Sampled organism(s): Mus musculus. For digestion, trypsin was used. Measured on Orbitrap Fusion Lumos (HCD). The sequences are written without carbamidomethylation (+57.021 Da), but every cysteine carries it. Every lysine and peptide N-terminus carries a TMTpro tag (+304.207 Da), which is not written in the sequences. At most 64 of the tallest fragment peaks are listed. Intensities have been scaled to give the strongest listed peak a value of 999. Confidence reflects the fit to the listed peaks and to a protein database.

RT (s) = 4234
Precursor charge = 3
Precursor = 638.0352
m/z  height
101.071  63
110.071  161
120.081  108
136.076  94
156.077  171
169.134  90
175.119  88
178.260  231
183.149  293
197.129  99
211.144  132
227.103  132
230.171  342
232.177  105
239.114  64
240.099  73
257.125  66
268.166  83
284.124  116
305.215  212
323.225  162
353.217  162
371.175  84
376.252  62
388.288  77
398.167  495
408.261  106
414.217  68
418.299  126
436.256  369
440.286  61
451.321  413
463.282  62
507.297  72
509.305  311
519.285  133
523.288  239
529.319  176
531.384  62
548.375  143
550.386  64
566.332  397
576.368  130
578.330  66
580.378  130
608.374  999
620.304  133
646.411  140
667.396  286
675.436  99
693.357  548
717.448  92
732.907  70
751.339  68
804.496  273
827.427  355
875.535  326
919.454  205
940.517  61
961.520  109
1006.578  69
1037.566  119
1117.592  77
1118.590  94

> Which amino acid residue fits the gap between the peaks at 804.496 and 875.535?
A difference of 71.039 is observed; it matches alanine (A), residue mass 71.037.

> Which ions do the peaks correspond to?
451.321 y1
667.396 y3
827.427 y4
414.217 y4^2
940.517 y5
1037.566 y6
519.285 y6^2
509.305 b2
608.374 b3
804.496 b5
875.535 b6
580.378 a3
268.166 int(PVA)
371.175 int(PIC)
120.081 Imm-F
305.215 intact tag

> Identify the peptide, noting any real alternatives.
* GFVPVAPICTDK | 99%

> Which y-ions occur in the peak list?
y1, y3, y4, y5 and y6.